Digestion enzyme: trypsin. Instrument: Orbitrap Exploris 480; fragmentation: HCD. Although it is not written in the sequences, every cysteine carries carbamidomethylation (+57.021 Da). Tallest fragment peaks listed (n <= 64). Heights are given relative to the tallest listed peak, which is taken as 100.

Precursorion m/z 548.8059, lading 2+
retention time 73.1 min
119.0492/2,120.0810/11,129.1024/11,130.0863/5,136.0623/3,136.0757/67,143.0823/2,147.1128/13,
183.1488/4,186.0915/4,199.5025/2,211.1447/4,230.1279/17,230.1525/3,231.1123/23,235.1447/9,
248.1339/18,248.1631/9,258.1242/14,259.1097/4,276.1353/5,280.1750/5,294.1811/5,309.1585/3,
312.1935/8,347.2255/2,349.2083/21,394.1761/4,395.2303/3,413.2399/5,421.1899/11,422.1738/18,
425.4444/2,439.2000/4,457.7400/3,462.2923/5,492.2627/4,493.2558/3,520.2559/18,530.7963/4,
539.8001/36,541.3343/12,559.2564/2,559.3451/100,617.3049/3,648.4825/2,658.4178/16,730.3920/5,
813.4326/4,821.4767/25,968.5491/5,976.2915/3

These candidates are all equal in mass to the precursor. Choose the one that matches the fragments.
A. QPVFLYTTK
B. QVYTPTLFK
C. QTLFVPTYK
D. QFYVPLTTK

D fits best. Matching the b and y ions to the spectrum gives 4 for A, 3 for B, 2 for C and 11 for D.

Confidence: very strong, 99%
Peak annotations: 120.0810 is imm F, 129.1024 is y1-18, 130.0863 is y1-17, 136.0757 is imm Y, 147.1128 is y1, 183.1488 is int(PL-28), 211.1447 is int(PL), 230.1525 is y2-18, 248.1631 is y2, 258.1242 is b2-18, 259.1097 is b2-17, 276.1353 is b2, 280.1750 is y5^2, 294.1811 is int(PLT-18), 312.1935 is int(PLT), 349.2083 is y3, 413.2399 is int(PLTT), 421.1899 is b3-18, 422.1738 is b3-17, 439.2000 is b3, 462.2923 is y4, 520.2559 is b4-18, 539.8001 is precursor-18^2, 541.3343 is y5-18, 559.3451 is y5, 617.3049 is b5-18, 658.4178 is y6, 730.3920 is b6-18, 821.4767 is y7, 968.5491 is y8